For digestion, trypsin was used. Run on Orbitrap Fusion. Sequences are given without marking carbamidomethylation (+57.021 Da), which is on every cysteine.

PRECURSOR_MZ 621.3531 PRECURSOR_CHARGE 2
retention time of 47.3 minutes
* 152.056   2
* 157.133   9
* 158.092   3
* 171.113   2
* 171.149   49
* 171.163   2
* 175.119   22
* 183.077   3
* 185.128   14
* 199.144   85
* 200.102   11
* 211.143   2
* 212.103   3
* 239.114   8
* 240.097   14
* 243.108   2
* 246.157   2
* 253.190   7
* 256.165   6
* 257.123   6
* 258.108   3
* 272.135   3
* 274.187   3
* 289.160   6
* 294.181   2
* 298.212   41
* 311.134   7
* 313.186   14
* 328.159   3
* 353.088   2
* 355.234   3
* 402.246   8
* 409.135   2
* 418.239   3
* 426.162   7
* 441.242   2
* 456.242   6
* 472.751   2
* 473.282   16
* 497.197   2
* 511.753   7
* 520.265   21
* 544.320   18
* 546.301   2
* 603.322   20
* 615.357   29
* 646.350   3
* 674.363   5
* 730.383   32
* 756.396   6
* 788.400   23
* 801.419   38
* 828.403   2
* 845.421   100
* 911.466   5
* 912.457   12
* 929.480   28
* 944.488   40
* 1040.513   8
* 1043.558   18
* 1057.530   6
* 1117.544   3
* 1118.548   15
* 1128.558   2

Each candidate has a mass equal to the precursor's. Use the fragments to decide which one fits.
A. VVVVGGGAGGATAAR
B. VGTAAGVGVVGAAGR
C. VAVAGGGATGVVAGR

Candidate A: VVVVGGGAGGATAAR. b and y ions that find a matching peak: 13 for A, 1 for B and 3 for C.

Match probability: 0.99
Peaks accounted for: 845.421 -> y11+, 199.144 -> b2+, 171.149 -> a2+, 298.212 -> b3+, 944.488 -> y12+, 788.400 -> y10+, 175.119 -> y1+, 603.322 -> y7+, 1043.558 -> y13+, 313.186 -> int(VVGG), 256.165 -> int(VVG), 257.123 -> int(AGGA), 674.363 -> y8+, 418.239 -> y4+, 355.234 -> int(VVVG), 158.092 -> y1-NH3+, 246.157 -> y2+, 243.108 -> int(GGGA), 828.403 -> y11-NH3+, 472.751 -> y12++, 546.301 -> y6+